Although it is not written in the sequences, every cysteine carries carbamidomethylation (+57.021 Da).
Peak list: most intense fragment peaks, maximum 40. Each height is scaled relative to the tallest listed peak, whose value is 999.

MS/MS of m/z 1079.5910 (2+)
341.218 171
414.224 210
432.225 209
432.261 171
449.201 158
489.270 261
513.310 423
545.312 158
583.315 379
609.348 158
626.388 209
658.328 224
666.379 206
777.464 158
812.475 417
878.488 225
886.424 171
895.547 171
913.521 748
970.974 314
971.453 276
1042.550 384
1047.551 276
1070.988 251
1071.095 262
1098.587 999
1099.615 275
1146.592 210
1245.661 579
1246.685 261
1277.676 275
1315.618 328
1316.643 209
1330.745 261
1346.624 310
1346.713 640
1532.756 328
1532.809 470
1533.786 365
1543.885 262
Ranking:
- SNLVVLWTFPNSALAIAGER (confidence 90%)
Modifications: none
Chemical formula: C99H156N26O28
Precursor mass error: +4.3 ppm
Intensity explained: 41%
Measured neutral mass: 2157.167 Da
Fragment matches:
| m/z | ion |
|---|---|
| 432.225 | y4 |
| 513.310 | b5 |
| 545.312 | y5 |
| 626.388 | b6 |
| 812.475 | b7 |
| 913.521 | b8 |
| 1071.095 | prec-NH3++ |
| 1098.587 | y11 |
| 1245.661 | y12 |
| 1346.713 | y13 |
| 1532.809 | y14 |

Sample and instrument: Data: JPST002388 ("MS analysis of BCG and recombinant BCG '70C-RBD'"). Conditions of this sample: organism: Mycobacterium bovis BCG; medium: Sauton medium; extract: SDS-PAGE gel band, in-gel trypsin digest. The digest was prepared with trypsin. Analysis was carried out on TripleTOF 5600.